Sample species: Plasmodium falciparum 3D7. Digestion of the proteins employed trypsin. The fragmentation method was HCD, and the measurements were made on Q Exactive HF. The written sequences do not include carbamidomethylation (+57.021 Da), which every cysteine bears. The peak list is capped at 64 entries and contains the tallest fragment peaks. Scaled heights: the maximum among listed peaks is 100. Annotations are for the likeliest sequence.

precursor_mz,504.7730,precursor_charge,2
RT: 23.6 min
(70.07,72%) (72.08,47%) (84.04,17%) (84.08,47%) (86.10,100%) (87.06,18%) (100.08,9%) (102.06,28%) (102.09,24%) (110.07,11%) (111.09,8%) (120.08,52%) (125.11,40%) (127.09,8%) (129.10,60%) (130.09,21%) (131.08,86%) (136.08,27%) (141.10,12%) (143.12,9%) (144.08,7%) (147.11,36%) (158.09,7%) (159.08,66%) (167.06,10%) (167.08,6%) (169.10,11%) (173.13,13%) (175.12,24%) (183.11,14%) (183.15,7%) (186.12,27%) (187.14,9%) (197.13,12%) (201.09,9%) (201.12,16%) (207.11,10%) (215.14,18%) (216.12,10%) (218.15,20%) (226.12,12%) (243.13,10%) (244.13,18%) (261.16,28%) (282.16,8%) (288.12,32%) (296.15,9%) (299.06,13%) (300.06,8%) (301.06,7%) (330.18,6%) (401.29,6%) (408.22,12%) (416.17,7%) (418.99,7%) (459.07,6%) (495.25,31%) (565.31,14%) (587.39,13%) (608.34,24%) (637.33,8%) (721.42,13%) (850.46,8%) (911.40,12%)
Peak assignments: {"E-18 immonium": 84.04, "K-17 immonium": 84.08, "L/I immonium": 86.10, "N immonium": 87.06, "E immonium": 102.06, "F immonium": 120.08, "y1-18": 129.10, "y1-17": 130.09, "a2": 131.08, "y1": 147.11, "b2": 159.08, "y2-17": 244.13, "y2": 261.16, "b3": 288.12, "y3": 408.22, "y4": 495.25, "y5": 608.34, "y6": 721.42, "y7": 850.46}
Best hit: SAEIISFNK
Confidence: firm, 99%
Chemical formula: C45H73N11O15 | Share of listed intensity explained: 52% | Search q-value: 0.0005